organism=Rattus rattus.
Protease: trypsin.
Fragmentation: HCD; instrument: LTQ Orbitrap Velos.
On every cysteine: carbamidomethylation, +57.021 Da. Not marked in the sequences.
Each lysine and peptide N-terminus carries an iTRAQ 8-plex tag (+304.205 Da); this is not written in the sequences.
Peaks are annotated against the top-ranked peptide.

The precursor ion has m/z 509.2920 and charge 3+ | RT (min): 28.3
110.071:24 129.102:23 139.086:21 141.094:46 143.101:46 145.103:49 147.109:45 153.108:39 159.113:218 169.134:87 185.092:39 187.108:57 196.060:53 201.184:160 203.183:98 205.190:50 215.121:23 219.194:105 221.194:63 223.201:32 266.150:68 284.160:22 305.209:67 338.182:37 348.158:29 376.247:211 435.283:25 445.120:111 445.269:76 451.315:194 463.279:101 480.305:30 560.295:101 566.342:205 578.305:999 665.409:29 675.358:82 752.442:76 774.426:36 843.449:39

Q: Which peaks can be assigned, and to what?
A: int. VS-CO (159.113), int. VS (187.108), int. PVS-H2O (266.150), int. PVS (284.160), tag ion (305.209), b1 (376.247), a2 (435.283), b2-H2O (445.269), y1 (451.315), b2 (463.279), b3-H2O (560.295), y2 (566.342), b3 (578.305), y3 (665.409), b4 (675.358), y4 (752.442), b5 (774.426), b6-H2O (843.449)

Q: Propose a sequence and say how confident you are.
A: {"ASDPVSVDK": "high, 99%"}

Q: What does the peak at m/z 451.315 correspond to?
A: m/z 451.315 is labelled y1, which refers to the last residue (K), charge 1+.

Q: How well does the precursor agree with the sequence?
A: m/z (calc) = 509.2942; error = -4.4 ppm.